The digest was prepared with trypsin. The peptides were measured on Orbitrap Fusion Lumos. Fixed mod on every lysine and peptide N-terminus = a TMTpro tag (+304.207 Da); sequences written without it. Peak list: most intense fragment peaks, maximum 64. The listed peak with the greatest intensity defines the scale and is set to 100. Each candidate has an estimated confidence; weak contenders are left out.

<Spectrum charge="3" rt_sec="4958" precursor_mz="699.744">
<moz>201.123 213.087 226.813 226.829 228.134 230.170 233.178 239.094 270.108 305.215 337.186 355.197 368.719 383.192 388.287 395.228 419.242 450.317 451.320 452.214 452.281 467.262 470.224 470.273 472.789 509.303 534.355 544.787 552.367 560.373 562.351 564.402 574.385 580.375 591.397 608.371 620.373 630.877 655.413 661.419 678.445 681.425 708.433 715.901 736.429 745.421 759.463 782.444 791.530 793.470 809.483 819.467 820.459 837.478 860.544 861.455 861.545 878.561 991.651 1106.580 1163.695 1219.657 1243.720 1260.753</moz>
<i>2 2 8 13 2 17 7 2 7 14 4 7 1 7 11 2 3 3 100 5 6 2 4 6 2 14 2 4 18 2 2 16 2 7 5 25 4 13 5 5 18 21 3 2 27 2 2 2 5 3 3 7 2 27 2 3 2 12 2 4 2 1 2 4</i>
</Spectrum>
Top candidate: FGVQTPN[Deamidated]GISLNLK
Certainty: good, 95%
PTMs: deamidation on N7 | Explained intensity: 66% | Bond coverage: 12 of 13 | Protein: Transcriptional regulatory protein (Bd0446, Q6MQL9) | Species: Bdellovibrio bacteriovorus | Neutral mass: 2096.210 Da | Order taken from the database: N7-G8
Assignments: 201.123 (IS internal); 213.087 (PN[Deamidated] internal); 228.134 (VQ internal); 270.108 (PN[Deamidated]G internal); 305.215 (intact tag); 383.192 (PN[Deamidated]GI internal); 451.320 (y1); 452.281 (b1); 470.224 (PN[Deamidated]GIS internal); 509.303 (b2); 564.402 (y2); 580.375 (a3); 608.371 (b3); 630.877 (y9^2); 661.419 (y3-NH3); 678.445 (y3); 708.433 (a4); 736.429 (b4); 791.530 (y4); 809.483 (a5); 819.467 (b5-H2O); 837.478 (b5); 860.544 (y5-H2O); 878.561 (y5); 991.651 (y6); 1106.580 (b8); 1163.695 (y8); 1219.657 (b9); 1243.720 (y9-NH3); 1260.753 (y9)